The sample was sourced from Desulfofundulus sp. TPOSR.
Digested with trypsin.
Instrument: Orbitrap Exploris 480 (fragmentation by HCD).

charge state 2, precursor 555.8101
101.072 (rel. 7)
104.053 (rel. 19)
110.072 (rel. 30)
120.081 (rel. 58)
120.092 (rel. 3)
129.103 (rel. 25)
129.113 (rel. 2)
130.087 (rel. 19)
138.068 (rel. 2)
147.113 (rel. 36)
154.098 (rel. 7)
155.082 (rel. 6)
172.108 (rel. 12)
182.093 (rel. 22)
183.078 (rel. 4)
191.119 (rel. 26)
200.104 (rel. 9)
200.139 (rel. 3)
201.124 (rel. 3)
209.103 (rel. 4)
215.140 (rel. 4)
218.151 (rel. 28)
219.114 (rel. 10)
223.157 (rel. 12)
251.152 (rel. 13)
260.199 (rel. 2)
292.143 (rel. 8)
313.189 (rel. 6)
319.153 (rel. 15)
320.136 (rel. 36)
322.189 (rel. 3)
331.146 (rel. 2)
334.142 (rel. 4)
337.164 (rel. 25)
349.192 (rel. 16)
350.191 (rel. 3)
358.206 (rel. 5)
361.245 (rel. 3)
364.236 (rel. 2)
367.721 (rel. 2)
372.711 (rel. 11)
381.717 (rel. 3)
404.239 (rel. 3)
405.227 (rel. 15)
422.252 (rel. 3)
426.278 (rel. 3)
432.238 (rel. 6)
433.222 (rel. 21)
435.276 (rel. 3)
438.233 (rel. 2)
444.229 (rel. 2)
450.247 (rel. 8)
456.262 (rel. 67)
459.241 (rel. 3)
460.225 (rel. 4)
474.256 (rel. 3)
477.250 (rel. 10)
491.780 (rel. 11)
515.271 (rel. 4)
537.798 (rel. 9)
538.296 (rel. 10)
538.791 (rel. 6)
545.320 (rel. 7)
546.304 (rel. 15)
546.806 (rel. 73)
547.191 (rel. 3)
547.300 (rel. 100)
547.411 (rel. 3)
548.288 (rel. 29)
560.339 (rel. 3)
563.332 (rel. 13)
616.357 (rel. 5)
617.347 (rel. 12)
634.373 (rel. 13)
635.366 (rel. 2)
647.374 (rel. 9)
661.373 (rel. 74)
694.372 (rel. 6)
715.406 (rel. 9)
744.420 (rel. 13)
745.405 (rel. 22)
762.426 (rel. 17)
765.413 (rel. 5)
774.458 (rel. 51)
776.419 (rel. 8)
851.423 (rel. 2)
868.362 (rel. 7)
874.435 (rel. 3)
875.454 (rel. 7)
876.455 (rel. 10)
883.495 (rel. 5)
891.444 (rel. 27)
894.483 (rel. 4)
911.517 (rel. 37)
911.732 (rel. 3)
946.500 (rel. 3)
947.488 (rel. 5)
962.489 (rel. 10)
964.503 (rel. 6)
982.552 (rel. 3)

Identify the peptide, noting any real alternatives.
QAHILAQMAK
Probability correct: 99%

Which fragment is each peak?
101.072: a1, 104.053: imm(M), 110.072: imm(H), 129.103: y1-18, 130.087: y1-17, 147.113: y1, 172.108: a2, 182.093: b2-18, 183.078: b2-17, 200.104: b2, 200.139: y2-18, 201.124: y2-17, 209.103: int AH, 218.151: y2, 223.157: int HI-28, 251.152: int HI, 313.189: int LAQ, 319.153: b3-18, 320.136: b3-17, 322.189: int AHI, 331.146: int AQM, 337.164: b3, 349.192: y3, 364.236: int HIL, 372.711: b7-18^2+, 381.717: b7^2+, 422.252: a4, 432.238: b4-18, 433.222: b4-17, 435.276: int AHIL, 438.233: b8-18^2+, 444.229: int LAQM, 450.247: b4, 456.262: y8^2+, 459.241: y4-18, 460.225: y4-17, 477.250: y4, 491.780: y9^2+, 545.320: b5-18, 546.304: b5-17, 546.806: precursor-18^2+, 547.300: precursor-17^2+, 548.288: y5, 563.332: b5, 616.357: b6-18, 617.347: b6-17, 634.373: b6, 661.373: y6, 744.420: b7-18, 745.405: b7-17, 762.426: b7, 774.458: y7, 875.454: b8-18, 894.483: y8-17, 911.517: y8, 946.500: b9-18, 947.488: b9-17, 964.503: b9, 982.552: y9

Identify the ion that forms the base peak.
At m/z 547.300 the ion is precursor-17^2+, which denotes the whole peptide after loss of ammonia.